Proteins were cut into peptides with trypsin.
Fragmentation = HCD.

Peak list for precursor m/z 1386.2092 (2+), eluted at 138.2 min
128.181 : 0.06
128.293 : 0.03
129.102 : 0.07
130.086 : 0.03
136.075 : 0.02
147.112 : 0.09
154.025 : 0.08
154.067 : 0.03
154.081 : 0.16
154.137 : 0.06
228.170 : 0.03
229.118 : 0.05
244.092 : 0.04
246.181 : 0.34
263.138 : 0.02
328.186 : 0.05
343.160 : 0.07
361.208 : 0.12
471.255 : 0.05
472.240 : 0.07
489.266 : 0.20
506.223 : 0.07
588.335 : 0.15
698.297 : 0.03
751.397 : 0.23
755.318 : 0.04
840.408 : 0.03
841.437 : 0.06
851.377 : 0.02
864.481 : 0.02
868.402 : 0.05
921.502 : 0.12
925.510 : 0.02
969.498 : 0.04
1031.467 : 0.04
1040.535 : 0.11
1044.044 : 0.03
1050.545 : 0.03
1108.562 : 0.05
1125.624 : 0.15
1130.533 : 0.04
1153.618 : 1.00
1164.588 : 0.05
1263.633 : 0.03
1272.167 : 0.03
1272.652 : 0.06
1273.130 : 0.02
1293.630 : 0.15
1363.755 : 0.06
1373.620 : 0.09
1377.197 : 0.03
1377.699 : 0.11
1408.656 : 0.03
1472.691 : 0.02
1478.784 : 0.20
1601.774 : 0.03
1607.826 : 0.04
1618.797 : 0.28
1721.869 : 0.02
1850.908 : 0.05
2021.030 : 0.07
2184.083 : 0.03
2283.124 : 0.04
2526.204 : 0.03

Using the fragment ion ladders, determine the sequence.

The precursor's neutral mass is 2770.404 Da, given m/z 1386.2092 and charge 2+.

Reading the y ions from the C-terminus, with water plus a proton (19.018) as the start:
y1 147.112: +128.094 = K
y2 246.181: +99.069 = V
y3 361.208: +115.027 = D
y4 489.266: +128.058 = Q
y5 588.335: +99.069 = V
y6 751.397: +163.062 = Y
y7 864.481: +113.084 = L/I
y8 921.502: +57.021 = G
y9 1050.545: +129.043 = E
y10 1164.588: +114.043 = N
y11 1293.630: +129.042 = E
y12 1408.656: +115.026 = D
y14 1618.797: +210.141 = a gap, perhaps L/I + P
Step from the last y ion to MH+: 1152.61 = a gap, not read here

b series, N-terminal residue first, counted from a proton (1.007):
b2 229.118: +228.111 = a gap, perhaps D + L/I, or E + V, or M + P
b3 328.186: +99.068 = V
b 841.437: +513.251 = a gap, not read here
b 969.498: +128.061 = Q
b 1040.535: +71.037 = A
b 1153.618: +113.083 = L/I
b 1363.755: +210.137 = a gap, perhaps L/I + P
b 1478.784: +115.029 = D
b 1607.826: +129.042 = E
b 1721.869: +114.043 = N
b 1850.908: +129.039 = E
b 2021.030: +170.122 = a gap, perhaps A + V, or G + L/I
b 2184.083: +163.053 = Y

Combined: (228.111 Da)V(513.251 Da)QAL(210.137 Da)DENEGLYVQDVK. These steps give only the mass of each gap. Leu and Ile weigh the same, so both are written L.

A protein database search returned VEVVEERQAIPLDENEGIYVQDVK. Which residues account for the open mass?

228.111 = VE (calculated 228.111)
513.251 = VEER (calculated 513.255)
210.137 = PL (calculated 210.137)
The peptide's calculated mass is 2770.403 Da.

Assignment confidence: firm, 99%
Marked peaks: 129.102 is y1-H2O | 130.086 is y1-NH3 | 136.075 is imm(Y) | 147.112 is y1 | 228.170 is y2-H2O | 229.118 is b2 | 244.092 is internal EN | 246.181 is y2 | 263.138 is internal YV | 328.186 is b3 | 343.160 is internal VQD | 361.208 is y3 | 471.255 is y4-H2O | 472.240 is y4-NH3 | 489.266 is y4 | 506.223 is internal YVQD | 588.335 is y5 | 698.297 is internal PLDENE | 751.397 is y6 | 841.437 is b7 | 864.481 is y7 | 921.502 is y8 | 969.498 is b8 | 1040.535 is b9 | 1044.044 is y18 2+ | 1050.545 is y9 | 1108.562 is y19 2+ | 1125.624 is a10 | 1153.618 is b10 | 1164.588 is y10 | 1293.630 is y11 | 1363.755 is b12 | 1377.197 is parent-H2O 2+ | 1377.699 is parent-NH3 2+ | 1408.656 is y12 | 1478.784 is b13 | 1601.774 is y14-NH3 | 1607.826 is b14 | 1618.797 is y14 | 1721.869 is b15 | 1850.908 is b16 | 2021.030 is b18 | 2184.083 is b19